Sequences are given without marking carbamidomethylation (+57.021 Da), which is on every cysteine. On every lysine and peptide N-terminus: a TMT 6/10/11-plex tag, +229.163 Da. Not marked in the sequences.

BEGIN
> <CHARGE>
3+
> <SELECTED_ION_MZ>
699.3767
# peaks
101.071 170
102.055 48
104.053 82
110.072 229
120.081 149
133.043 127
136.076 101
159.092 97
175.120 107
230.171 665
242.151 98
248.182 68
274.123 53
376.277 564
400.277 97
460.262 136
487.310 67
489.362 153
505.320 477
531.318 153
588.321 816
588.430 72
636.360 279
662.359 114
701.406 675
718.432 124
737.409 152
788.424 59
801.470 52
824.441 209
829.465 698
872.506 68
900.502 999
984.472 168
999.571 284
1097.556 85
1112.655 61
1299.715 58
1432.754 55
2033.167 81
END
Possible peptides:
1. TEQLQAVLCSTMEK - 0.99
Mods: only the fixed ones; Elemental formula: C83[13C]8H156N20[15N]2O29S2; Calculated monoisotopic mass: 2095.1059 Da; Cleavages seen: 12 of 13; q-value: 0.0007; Species: Homo sapiens
Ion assignments: 900.502 b6, 588.321 b3, 829.465 b5, 701.406 b4, 230.171 cleaved tag, 376.277 y1, 505.320 y2, 999.571 b7, 636.360 y3, 824.441 y5, 101.071 Q immonium, 984.472 y6, 737.409 y4, 460.262 b2, 133.043 C(cam) immonium, 242.151 internal QL, 1097.556 y7, 104.053 M immonium, 872.506 a6, 487.310 y2-H2O, 1112.655 b8, 274.123 internal LC, 801.470 a5, 102.055 E immonium

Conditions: Source species: Homo sapiens. Recorded for this sample: strain: iPSC line with NKX2-1 GFP and SFTPC tdTomato reporters; material: iPSC-derived alveolar epithelial type 2 cells; genotype: doxycycline-inducible KRAS G12D in AAVS1; extract: whole proteome; tmt mix: doxycycline vs vehicle. Proteins were subjected to digestion with trypsin. Instrument used: Q Exactive HF-X. Fragment m/z values are singly charged equivalents where a charge could be assigned, and as recorded otherwise.